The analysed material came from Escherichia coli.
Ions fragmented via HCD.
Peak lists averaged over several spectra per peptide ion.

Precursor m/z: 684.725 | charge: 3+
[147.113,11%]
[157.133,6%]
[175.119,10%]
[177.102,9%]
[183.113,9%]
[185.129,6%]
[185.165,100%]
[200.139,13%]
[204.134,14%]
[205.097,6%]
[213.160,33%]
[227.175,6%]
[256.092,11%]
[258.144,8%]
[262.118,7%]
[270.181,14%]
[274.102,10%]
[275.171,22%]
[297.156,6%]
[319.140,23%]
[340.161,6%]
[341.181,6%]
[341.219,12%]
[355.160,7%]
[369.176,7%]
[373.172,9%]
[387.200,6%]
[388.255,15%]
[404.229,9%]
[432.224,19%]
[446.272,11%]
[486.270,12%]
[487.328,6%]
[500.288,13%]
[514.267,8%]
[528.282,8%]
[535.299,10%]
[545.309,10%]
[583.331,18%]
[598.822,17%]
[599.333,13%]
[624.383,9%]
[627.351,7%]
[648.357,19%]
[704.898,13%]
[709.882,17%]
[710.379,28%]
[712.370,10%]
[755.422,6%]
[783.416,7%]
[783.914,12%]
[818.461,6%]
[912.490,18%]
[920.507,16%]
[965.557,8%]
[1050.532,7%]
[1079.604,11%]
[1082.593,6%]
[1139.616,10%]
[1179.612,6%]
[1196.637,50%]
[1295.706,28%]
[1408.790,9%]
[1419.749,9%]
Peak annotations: 147.113: y1, 177.102: internal GF-CO, 185.165: a2, 205.097: internal GF, 213.160: b2, 227.175: internal LL, 258.144: internal GLS, 262.118: internal FN, 270.181: b3, 319.140: internal GFN, 341.219: internal NLL, 404.229: y7-H2O++, 432.224: internal GFNL, 446.272: y4, 514.267: b5-NH3, 583.331: y5, 598.822: y12++, 599.333: y12++ isotope, 627.351: b6-NH3, 648.357: y13++, 704.898: y14++, 712.370: y6, 818.461: y16++, 912.490: y8, 920.507: y18++, 1082.593: y10, 1139.616: y11, 1179.612: y12-NH3, 1196.637: y12, 1295.706: y13, 1408.790: y14
Candidate: LVGFNLLVGGGLSIEHGNKK
How sure: high
Modified residues: none; Intensity explained: 61%; Bond coverage: 13 of 19; From protein: Sulfite reductase [NADPH] hemoprotein beta-component (cysI, P17846); Position in protein: 246-265; Protein's organism: Escherichia coli; Stretches of unproven order: L1-V2, N5-L6, G11-L12, S13-I14, G17-K19